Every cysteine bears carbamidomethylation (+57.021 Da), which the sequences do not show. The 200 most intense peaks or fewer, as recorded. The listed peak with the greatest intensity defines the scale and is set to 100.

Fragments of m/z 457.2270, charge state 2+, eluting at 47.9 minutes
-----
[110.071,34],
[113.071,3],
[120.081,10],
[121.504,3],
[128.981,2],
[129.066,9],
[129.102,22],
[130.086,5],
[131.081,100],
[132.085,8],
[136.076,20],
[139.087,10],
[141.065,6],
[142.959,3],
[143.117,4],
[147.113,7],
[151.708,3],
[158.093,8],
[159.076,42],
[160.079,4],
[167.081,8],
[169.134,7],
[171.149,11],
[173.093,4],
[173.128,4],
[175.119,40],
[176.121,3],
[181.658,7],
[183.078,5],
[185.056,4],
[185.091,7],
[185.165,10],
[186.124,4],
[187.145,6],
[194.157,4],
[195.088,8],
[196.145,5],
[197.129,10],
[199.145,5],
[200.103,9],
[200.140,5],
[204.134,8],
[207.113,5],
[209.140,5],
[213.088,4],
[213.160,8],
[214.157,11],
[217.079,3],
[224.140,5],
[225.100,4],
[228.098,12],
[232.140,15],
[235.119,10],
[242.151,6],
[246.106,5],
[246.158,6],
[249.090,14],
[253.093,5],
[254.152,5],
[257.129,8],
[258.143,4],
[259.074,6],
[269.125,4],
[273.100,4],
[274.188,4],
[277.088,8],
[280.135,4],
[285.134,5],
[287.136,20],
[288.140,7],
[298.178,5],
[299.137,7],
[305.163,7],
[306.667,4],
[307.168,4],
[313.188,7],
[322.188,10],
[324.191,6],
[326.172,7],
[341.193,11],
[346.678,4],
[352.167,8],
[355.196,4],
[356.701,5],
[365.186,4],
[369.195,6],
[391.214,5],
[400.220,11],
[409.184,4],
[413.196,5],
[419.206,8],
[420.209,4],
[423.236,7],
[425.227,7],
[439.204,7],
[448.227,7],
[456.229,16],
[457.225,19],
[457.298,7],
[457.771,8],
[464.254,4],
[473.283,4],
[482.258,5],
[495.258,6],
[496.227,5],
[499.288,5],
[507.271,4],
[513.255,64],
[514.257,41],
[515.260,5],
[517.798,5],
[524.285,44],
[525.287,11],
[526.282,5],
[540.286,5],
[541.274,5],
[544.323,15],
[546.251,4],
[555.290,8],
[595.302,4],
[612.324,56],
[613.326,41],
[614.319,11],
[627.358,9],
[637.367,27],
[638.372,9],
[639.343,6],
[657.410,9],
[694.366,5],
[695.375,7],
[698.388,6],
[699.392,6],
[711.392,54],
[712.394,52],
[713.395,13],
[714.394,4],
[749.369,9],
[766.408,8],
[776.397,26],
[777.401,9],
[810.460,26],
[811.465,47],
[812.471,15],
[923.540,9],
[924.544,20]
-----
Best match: M[Oxidation]EITTFR
How sure: near certain, 99%
Alternative assignments: none
Elemental formula: C39H64N10O13S
Monoisotopic mass: 912.4375 Da
Error: +2.1 ppm
Share of listed intensity explained: 16%
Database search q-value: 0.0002
Protein: Probable poly(A) polymerase PcnA (Polynucleotide adenylyltransferase) (NTP polymerase) (RNA adenylating enzyme) (Poly(A) polymerase) (pcnA, L7N672)
Protein positions: 99-105
Measured neutral mass: 912.439 Da
Order not fixed by the main ion series: none
Peak assignments:
mz,ion
175.119,y1
322.188,y2
423.236,y3
524.285,y4
637.367,y5
766.408,y6
277.088,b2
158.093,y1-NH3
305.163,y2-NH3
213.088,b2-CH4SO
259.074,b2-H2O
326.172,b3-CH4SO
249.090,a2
425.227,parent-CH4SO²⁺
448.227,parent-H2O²⁺
457.225,parent²⁺
120.081,immonium F
176.121,y1+i
525.287,y4+i
638.372,y5+i
Further peaks fit a co-eluting peptide: SASAQLVVVGSHGR (3+, m/z 456.58): b2 159.076, y2 232.140, y4 456.229, y5 513.255, y6 612.324, y7 711.392, y8 810.460, y9 923.540

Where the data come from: The analysed material came from Mycobacterium tuberculosis H37Rv. Digested with trypsin. Acquired on Orbitrap Eclipse.